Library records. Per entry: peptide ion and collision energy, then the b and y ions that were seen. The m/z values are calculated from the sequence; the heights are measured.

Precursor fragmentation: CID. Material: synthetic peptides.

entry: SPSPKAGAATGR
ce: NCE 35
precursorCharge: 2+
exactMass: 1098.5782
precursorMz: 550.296
Mz: [458.25, 414.74, 532.28, 603.32, 828.47, 366.21, 731.42, 497.27, 506.78, 915.50, 404.23, 463.24, 475.26, 384.21, 568.31, 185.09, 272.12, 625.33, 313.17, 333.19, 434.73, 767.40, 925.47, 369.18, 696.37, 868.45]
RelativeIntensity: [100, 73, 58, 45, 37, 32, 16, 15, 14, 10, 7, 7, 6, 5, 5, 4, 4, 4, 3, 2, 2, 2, 2, 1, 1, 1]
label: ["y10^2", "y9^2", "y6", "y7", "y9", "y8^2", "y8", "b5", "y11^2", "y10", "y4", "b11^2", "y5", "b9^2", "b6", "b2", "b3", "b7", "b7^2", "y3", "b10^2", "b9", "b11", "b4", "b8", "b10"]

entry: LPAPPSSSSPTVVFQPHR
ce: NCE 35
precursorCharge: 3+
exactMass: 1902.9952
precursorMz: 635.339
Mz: [811.92, 684.36, 409.23, 847.44, 763.39, 783.43, 1121.58, 537.29, 865.45, 824.41, 1022.52, 1220.65, 282.18, 392.22, 540.80, 342.68, 671.35, 882.49, 895.96, 211.14, 441.75, 379.23, 476.29, 563.32, 584.32, 627.83, 650.35, 737.38, 983.54, 1080.59, 312.18, 714.87, 1367.72]
RelativeIntensity: [100, 65, 52, 38, 31, 31, 21, 20, 15, 11, 11, 11, 9, 9, 9, 6, 6, 6, 5, 4, 4, 2, 2, 2, 2, 2, 2, 2, 2, 2, 1, 1, 1]
label: ["y15^2", "y5", "y3", "y16^2", "y14^2", "y6", "b12", "y4", "b17^2", "b9", "b11", "b13", "b3", "y6^2", "y9^2", "y5^2", "y12^2", "y7", "y17^2", "b2", "y7^2", "b4", "b5", "b6", "y10^2", "y11^2", "b7", "b8", "y8", "y9", "y2", "y13^2", "b14"]

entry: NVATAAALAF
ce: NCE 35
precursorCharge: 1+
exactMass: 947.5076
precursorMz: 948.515
Mz: [783.44, 712.40, 599.31, 528.28]
RelativeIntensity: [100, 42, 8, 2]
label: ["b9", "b8", "b7", "b6"]

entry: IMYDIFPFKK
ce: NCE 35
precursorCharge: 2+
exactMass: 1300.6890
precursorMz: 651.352
Mz: [1057.57, 529.29, 594.81, 519.33, 666.40, 894.51, 779.48, 523.22, 245.13, 636.31, 783.37, 1155.59, 1188.61, 408.20, 1027.50, 275.21, 390.24, 422.28, 447.76, 880.43]
RelativeIntensity: [100, 78, 48, 42, 39, 32, 31, 22, 17, 10, 9, 6, 5, 4, 3, 2, 2, 2, 2, 2]
label: ["y8", "y8^2", "y9^2", "y4", "y5", "y7", "y6", "b4", "b2", "b5", "b6", "b9", "y9", "b3", "b8", "y2", "y6^2", "y3", "y7^2", "b7"]

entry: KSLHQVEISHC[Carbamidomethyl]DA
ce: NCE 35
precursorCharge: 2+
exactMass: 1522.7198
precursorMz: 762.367
Mz: [717.84, 935.53, 660.33, 589.20, 698.32, 1159.62, 831.33, 930.40, 693.40, 702.29, 822.45, 1022.56, 502.17, 365.11, 580.31, 466.28, 1195.52, 594.34, 1058.46, 598.26, 654.80, 347.21, 1395.63, 1308.60, 329.22]
RelativeIntensity: [100, 46, 43, 42, 30, 22, 21, 20, 18, 18, 18, 17, 15, 14, 13, 11, 11, 10, 10, 9, 7, 4, 4, 3, 1]
label: ["b12^2", "b8", "b11^2", "y5", "y12^2", "b10", "y7", "y8", "b6", "y6", "b7", "b9", "y4", "y3", "b10^2", "b4", "y10", "b5", "y9", "y10^2", "y11^2", "b6^2", "y12", "y11", "b3"]

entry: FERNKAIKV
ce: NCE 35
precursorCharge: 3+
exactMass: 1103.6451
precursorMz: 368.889
Mz: [494.29, 430.30, 414.77, 336.72, 338.18, 479.30, 359.27, 859.48, 277.12, 246.18, 547.26, 118.09, 675.36, 373.70, 215.65, 279.70, 746.39, 433.22]
RelativeIntensity: [100, 29, 19, 18, 16, 13, 11, 8, 7, 6, 5, 4, 4, 3, 2, 2, 2, 1]
label: ["b8^2", "y4", "y7^2", "y6^2", "b5^2", "y8^2", "y3", "b7", "b2", "y2", "b4", "y1", "b5", "b6^2", "y4^2", "y5^2", "b6", "b3"]

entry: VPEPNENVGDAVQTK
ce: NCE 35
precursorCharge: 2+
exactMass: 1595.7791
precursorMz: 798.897
Mz: [636.31, 749.36, 1271.62, 718.37, 546.32, 1051.47, 931.48, 1221.57, 1400.67, 817.44, 1122.51, 326.17, 376.22, 780.35, 879.42, 1060.53, 666.31, 1349.63, 475.29, 661.35, 700.84, 1174.57, 248.16, 537.27, 936.44, 1450.68]
RelativeIntensity: [100, 70, 70, 52, 45, 39, 24, 16, 14, 12, 12, 11, 10, 10, 10, 10, 9, 8, 6, 6, 5, 5, 4, 4, 2, 2]
label: ["y12^2", "y14^2", "y12", "y7", "y5", "b10", "y9", "b12", "y13", "y8", "b11", "b3", "y3", "b7", "b8", "y10", "b6", "b13", "y4", "y6", "y13^2", "y11", "y2", "b5", "b9", "b14"]

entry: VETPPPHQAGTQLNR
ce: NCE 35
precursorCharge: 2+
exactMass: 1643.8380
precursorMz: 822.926
Mz: [658.35, 609.82, 708.87, 1218.63, 759.41, 758.38, 1121.58, 561.29, 688.37, 887.47, 512.77, 773.39, 957.48, 1315.69, 631.35, 886.44, 1470.73]
RelativeIntensity: [100, 11, 10, 9, 7, 6, 6, 5, 5, 4, 2, 2, 2, 2, 1, 1, 1]
label: ["y12^2", "y11^2", "y13^2", "y11", "y7", "b7", "y10", "y10^2", "y6", "y8", "y9^2", "y14^2", "b9", "y12", "y5", "b8", "b14"]

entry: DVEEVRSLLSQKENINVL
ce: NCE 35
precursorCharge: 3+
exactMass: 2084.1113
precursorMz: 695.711
Mz: [928.47, 977.52, 870.96, 679.39, 814.42, 521.28, 1041.56, 564.80, 628.83, 464.74, 572.26, 635.87, 757.40, 815.39, 1256.65, 231.17, 345.21, 522.79, 728.36, 806.97, 829.48, 936.02, 1044.57]
RelativeIntensity: [100, 50, 32, 15, 9, 5, 5, 4, 4, 3, 3, 3, 3, 3, 3, 1, 1, 1, 1, 1, 1, 1, 1]
label: ["b8", "b17^2", "b15^2", "y12^2", "b14^2", "b9^2", "b9", "b10^2", "b11^2", "b8^2", "b5", "y11^2", "b13^2", "b7", "b11", "y2", "y3", "y9^2", "b6", "y14^2", "y7", "y16^2", "y9"]

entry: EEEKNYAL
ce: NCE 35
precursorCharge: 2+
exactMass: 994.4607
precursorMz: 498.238
Mz: [480.25, 388.14, 432.69, 864.37, 203.14, 608.34, 737.38, 259.09, 366.20, 793.34, 369.20, 397.17, 433.72]
RelativeIntensity: [100, 47, 43, 32, 26, 17, 13, 6, 6, 6, 2, 2, 2]
label: ["y4", "b3", "b7^2", "b7", "y2", "y5", "y6", "b2", "y3", "b6", "y6^2", "b6^2", "y7^2"]

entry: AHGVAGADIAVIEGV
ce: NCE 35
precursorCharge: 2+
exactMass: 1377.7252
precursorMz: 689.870
Mz: [962.51, 602.82, 1075.59, 631.33, 538.30, 417.23, 481.76, 863.44, 792.40, 587.34, 304.15, 516.30, 432.22, 1204.63, 564.29, 679.32, 815.45, 1014.55, 365.19, 396.70, 436.23, 700.42, 1261.65, 943.51]
RelativeIntensity: [100, 67, 60, 55, 35, 30, 28, 25, 20, 11, 10, 10, 6, 5, 4, 3, 3, 3, 2, 2, 2, 2, 2, 1]
label: ["b11", "b13^2", "b12", "b14^2", "b12^2", "y4", "b11^2", "b10", "b9", "y6", "y3", "y5", "b10^2", "b13", "b7", "b8", "y8", "y11", "b4", "b9^2", "b5", "y7", "b14", "y10"]

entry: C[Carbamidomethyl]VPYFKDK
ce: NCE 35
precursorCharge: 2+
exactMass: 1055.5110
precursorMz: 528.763
Mz: [797.42, 520.22, 260.11, 399.21, 357.16, 390.23, 910.41, 537.30, 700.37]
RelativeIntensity: [100, 26, 20, 7, 2, 2, 2, 1, 1]
label: ["y6", "b4", "b2", "y6^2", "b3", "y3", "b7", "y4", "y5"]

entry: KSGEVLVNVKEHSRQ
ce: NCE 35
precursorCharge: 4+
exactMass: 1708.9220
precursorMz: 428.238
Mz: [499.26, 548.80, 527.82, 501.27, 614.35, 366.20, 605.34, 403.89, 442.24, 392.71, 333.18, 402.20, 498.94, 521.96, 654.87, 390.21, 656.31, 307.68, 357.21, 414.23, 436.92, 440.91, 527.27, 713.42]
RelativeIntensity: [100, 52, 28, 26, 25, 24, 16, 14, 7, 6, 5, 5, 4, 4, 4, 3, 3, 2, 2, 2, 2, 2, 2, 2]
label: ["y8^2", "y9^2", "b10^2", "b5", "b6", "y9^3", "y10^2", "y10^3", "y7^2", "y6^2", "y8^3", "b4", "y13^3", "b14^3", "y11^2", "y3", "y5", "b6^2", "b7^2", "b8^2", "y11^3", "b12^3", "y4", "b7"]